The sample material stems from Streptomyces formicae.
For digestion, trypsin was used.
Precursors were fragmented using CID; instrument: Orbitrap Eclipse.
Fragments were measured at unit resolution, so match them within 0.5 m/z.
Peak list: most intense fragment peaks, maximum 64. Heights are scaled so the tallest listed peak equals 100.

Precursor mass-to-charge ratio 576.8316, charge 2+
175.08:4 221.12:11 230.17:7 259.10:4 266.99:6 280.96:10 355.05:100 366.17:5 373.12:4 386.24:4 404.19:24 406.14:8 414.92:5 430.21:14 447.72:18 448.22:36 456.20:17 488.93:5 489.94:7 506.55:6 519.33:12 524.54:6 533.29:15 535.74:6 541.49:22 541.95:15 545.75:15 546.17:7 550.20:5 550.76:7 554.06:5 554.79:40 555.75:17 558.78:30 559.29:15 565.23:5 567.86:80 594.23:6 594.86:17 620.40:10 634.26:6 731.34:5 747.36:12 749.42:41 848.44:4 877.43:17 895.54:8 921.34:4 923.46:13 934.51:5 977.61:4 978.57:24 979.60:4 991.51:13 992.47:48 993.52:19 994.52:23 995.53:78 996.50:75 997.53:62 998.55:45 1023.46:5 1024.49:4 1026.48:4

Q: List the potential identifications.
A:
  (tmtpro)-TLTEQTR (firm)

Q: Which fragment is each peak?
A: y1 = 175.08, y3 = 404.19, y4 = 533.29, y5 = 634.26, y6 = 747.36, b1 = 406.14, b2 = 519.33, b3 = 620.40, b4 = 749.42, b5 = 877.43, b6 = 978.57, y2-NH3 = 259.10, y3-H2O = 386.24, b4-H2O = 731.34, precursor-H2O(2+) = 567.86, b6 iso1 = 979.60

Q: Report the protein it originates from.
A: Glucosamine-6-phosphate deaminase (nagB, A0A291QF97), residues 156 to 162.

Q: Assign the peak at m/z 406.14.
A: m/z 406.14 corresponds to b1, i.e. the first residue (T), charge 1+.

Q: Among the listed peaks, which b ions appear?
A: b1, b2, b3, b4, b5 and b6.

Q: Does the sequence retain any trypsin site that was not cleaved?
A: None present.